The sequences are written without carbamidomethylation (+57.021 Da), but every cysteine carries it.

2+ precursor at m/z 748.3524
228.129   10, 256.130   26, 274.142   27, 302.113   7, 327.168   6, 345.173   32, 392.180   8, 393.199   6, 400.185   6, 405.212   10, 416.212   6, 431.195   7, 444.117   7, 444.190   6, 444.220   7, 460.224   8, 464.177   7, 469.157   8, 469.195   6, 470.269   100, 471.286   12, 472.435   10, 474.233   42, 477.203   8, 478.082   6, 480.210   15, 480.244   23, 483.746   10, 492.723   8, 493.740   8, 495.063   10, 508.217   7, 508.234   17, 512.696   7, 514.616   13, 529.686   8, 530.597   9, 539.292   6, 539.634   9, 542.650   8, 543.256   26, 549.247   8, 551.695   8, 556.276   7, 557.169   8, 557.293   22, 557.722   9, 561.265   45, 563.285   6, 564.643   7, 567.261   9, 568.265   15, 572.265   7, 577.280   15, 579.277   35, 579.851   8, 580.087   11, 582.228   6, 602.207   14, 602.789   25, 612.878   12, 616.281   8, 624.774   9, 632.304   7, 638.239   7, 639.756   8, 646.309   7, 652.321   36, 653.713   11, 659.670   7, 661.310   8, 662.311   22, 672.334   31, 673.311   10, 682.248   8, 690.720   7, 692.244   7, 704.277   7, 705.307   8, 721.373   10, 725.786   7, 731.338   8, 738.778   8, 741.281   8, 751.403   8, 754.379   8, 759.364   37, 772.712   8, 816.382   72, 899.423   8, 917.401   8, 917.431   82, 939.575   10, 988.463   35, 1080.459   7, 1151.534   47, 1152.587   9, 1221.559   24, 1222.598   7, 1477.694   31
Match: SSVAYATGSDSPPTR
Estimated probability: 0.99
Modified residues: none
Intensity explained: 52%
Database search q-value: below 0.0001
Observed mass: 1494.690 Da
Ions assigned: y4 at 470.269, y9 at 917.431, y8 at 816.382, y11 at 1151.534, b6-H2O at 561.265, y7 at 759.364, y13-H2O^2 at 652.321, b6 at 579.277, y10 at 988.463, b4 at 345.173, y6 at 672.334, b3 at 274.142, b3-H2O at 256.130, y12-H2O^2 at 602.789, a5 at 480.244, y5 at 557.293, b7-H2O at 662.311, b5 at 508.234, internal-VAYA at 405.212, y11-H2O^2 at 567.261, y9-H2O at 899.423, y13^2 at 661.310, y5-H2O at 539.292, b4-H2O at 327.168, y8-NH3^2 at 400.185

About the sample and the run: Sampled organism(s): Caulobacter vibrioides NA1000. enzyme=trypsin. Source instrument: timsTOF Pro.